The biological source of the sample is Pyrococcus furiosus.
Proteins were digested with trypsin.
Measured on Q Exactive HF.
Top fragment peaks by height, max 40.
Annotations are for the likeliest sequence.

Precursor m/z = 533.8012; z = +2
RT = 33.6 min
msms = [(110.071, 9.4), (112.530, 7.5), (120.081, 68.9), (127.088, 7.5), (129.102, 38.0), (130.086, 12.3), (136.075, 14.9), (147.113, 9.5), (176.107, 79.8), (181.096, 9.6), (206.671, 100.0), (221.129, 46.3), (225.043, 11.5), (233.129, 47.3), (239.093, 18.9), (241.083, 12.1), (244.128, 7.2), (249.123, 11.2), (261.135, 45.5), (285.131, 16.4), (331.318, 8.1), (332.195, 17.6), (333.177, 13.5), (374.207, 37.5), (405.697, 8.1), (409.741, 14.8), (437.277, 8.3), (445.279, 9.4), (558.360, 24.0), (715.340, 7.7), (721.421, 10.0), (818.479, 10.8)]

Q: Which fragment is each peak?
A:
  147.11 y1+
  332.20 y3+
  445.28 y4+
  558.36 y5+
  721.42 y6+
  818.48 y7+
  409.74 y7++
  249.12 b2+
  129.10 y1-H2O+
  130.09 y1-NH3+
  244.13 y2-NH3+
  221.13 a2+
  374.21 PYL internal
  120.08 immonium F
  136.08 immonium Y

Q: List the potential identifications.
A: FTPYLIANK (0.99)

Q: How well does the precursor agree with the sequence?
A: Theoretical m/z 533.8002; mass error +1.8 ppm.